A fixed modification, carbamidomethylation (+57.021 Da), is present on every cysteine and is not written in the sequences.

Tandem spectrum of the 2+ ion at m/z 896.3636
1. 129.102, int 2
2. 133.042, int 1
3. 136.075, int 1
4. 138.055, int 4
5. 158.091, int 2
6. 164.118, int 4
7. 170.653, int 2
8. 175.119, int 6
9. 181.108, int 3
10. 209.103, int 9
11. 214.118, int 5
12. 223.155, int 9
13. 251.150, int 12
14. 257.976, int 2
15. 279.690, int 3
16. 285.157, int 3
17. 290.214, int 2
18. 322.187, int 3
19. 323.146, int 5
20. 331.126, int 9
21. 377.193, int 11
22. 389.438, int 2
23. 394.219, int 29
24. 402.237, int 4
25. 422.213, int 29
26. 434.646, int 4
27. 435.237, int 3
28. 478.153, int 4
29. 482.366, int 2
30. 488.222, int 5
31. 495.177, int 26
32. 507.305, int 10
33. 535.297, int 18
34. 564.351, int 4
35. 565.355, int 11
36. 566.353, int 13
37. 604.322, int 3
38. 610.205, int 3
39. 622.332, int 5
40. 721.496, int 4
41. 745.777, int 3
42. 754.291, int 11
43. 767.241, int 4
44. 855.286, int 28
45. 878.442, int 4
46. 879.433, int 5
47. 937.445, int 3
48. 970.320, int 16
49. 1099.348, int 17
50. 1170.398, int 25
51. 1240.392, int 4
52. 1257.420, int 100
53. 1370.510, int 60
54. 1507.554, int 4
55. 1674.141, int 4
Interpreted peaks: {"C(cam) immonium": 133.04, "y1-NH3": 158.09, "y1": 175.12, "internal AH-CO": 181.11, "internal AH": 209.10, "b2": 214.12, "internal HL-CO": 223.16, "internal HL": 251.15, "b3": 285.16, "internal AHL": 322.19, "internal NAH": 323.15, "a4": 394.22, "b4": 422.21, "y3-NH3": 478.15, "y3": 495.18, "a5": 507.31, "b5": 535.30, "b6-H2O": 604.32, "y4": 610.21, "b6": 622.33, "y12-NH3 2+": 745.78, "y12 2+": 754.29, "y6": 855.29, "b9": 937.45, "y7": 970.32, "y8": 1099.35, "y9": 1170.40, "y10-NH3": 1240.39, "y10": 1257.42, "y11": 1370.51, "y12": 1507.55}
Best match: VNAHLSAEDMNDCCR (prob. 0.99)
Mods: only the fixed ones; Molecular formula: C68H110N24O27S3; Monoisotopic mass: 1790.7134 Da; Precursor error: -0.4 ppm; Share of listed intensity explained: 81%; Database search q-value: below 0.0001; Measured neutral mass: 1790.713 Da

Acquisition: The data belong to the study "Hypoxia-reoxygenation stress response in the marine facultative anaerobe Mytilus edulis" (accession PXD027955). The sample originates from Mytilus edulis. Conditions of this sample: material: digestive gland mitochondria; extract: phosphoprotein enrichment; treatment: hypoxia-reoxygenation (10 min anoxia, 15 min reoxygenation). The digestion used trypsin. Spectra were acquired on Q Exactive.